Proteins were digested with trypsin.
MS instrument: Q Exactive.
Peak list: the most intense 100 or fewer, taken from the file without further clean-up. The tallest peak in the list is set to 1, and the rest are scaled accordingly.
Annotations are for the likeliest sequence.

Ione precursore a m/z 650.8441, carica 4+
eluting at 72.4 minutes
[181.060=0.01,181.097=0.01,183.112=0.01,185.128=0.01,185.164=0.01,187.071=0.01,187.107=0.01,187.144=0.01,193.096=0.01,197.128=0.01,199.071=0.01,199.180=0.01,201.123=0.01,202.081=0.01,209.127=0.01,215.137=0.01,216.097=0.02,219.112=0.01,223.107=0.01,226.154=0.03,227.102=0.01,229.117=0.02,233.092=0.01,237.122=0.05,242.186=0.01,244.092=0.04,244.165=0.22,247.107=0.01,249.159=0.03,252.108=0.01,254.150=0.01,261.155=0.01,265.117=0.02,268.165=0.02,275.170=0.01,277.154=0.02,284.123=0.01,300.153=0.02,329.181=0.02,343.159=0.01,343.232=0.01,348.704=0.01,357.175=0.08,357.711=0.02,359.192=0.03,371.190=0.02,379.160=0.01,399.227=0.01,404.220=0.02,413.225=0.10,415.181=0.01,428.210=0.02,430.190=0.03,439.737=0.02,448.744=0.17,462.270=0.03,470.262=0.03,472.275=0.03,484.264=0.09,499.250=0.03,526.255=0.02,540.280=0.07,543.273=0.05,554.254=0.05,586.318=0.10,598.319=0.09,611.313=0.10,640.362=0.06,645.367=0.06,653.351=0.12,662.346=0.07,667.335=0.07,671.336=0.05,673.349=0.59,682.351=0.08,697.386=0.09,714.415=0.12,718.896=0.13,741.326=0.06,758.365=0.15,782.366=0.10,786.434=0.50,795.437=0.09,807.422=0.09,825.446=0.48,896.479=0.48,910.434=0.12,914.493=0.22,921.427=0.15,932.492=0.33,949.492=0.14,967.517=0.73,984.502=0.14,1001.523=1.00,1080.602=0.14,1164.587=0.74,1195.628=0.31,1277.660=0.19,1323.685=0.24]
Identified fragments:
ion	m/z
y(2) +PK	244.165
y(3) +D	359.192
y(4) +L	472.275
y(5) +N	586.318
y(6) +S	673.349
y(7) +L	786.434
y(8) +Q	914.493
y(9) +S	1001.523
y(10) +Y	1164.587
y(11) +L	1277.660
b(6)	640.362
b(7) +G	697.386
b(8) +Q	825.446
b(8)^2	413.225
b(9) +A	896.479
b(9)^2	448.744
b(10) +A	967.517
b(10)^2	484.264
b(11) +L	1080.602
b(12) +D	1195.628
b(12)^2	598.319
b(13) +Q	1323.685
b(13)^2	662.346
y(2)-H2O	226.154
y(9)-NH3	984.502
b(3)-H2O	268.165
b(8)-H2O^2	404.220
b(9)-H2O^2	439.737
int(LS-H2O)	183.112
int(AL)	185.128
int(EG)	187.071
int(TL-CO)	187.144
int(TL-H2O)	197.128
int(LS)	201.123
int(SN)	202.081
int(TL)	215.137
int(SQ)	216.097
int(PE)	227.102
int(LD)	229.117
int(LK)	242.186
int(DQ)	244.092
int(LY-CO)	249.159
int(LY)	277.154
int(PEG)	284.123
int(ALD)	300.153
int(SQL)	329.181
int(NLD)	343.159
int(TLK)	343.232
int(LDQ)	357.175
int(AALD)	371.190
int(YSQ)	379.160
int(ALDQ)	428.210
int(SNLD)	430.190
int(LDQL)	470.262
int(PEGQAA)	554.254
Potential peptides: {"ATLKPEGQAALDQLYSQLSNLDPK": "confident"}
Modifications: none
Molecular formula: C114H186N30O39
Theoretical neutral mass: 2599.3493 Da
Matched intensity: 76%
Cleavages seen: 17 of 23
Precursor neutral mass: 2599.347 Da